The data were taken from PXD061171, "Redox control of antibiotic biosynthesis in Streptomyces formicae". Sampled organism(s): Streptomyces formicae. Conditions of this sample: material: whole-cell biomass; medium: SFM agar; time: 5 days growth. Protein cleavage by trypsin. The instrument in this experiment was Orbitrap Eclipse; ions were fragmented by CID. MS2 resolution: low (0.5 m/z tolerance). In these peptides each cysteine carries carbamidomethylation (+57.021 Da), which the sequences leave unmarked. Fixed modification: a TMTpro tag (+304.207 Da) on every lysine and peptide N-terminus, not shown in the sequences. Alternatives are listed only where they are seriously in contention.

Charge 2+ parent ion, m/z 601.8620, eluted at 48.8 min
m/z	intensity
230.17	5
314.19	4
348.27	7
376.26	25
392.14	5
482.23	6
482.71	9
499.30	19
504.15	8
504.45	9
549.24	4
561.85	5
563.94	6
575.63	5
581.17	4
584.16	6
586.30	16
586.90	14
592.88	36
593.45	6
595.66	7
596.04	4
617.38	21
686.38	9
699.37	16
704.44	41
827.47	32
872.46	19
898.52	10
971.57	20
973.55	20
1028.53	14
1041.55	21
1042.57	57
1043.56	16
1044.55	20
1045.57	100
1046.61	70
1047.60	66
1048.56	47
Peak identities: 499.30 [y5]; 586.30 [y6 +S]; 699.37 [y7 +L]; 827.47 [y8 +Q]; 376.26 [b1 +A]; 504.45 [b2 +Q]; 617.38 [b3 +L]; 704.44 [b4 +S]; 872.46 [b6 +PA]; 971.57 [b7 +V]; 1028.53 [b8 +G]; 314.19 [y3-NH3]; 482.23 [y5-NH3]; 686.38 [b4-H2O]; 348.27 [a1]; 592.88 [prec-H2O^2+]
Top candidate: AQLSPAVGR
Confidence: 99%
Formula: C46[13C]7H92N14[15N]2O15 | Theoretical neutral mass: 1201.7104 Da | Precursor error: -0.8 ppm | Intensity explained: 36% | Backbone bonds with an ion: 7 of 8 | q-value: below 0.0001 | Order not fixed by the main ion series: P5-A6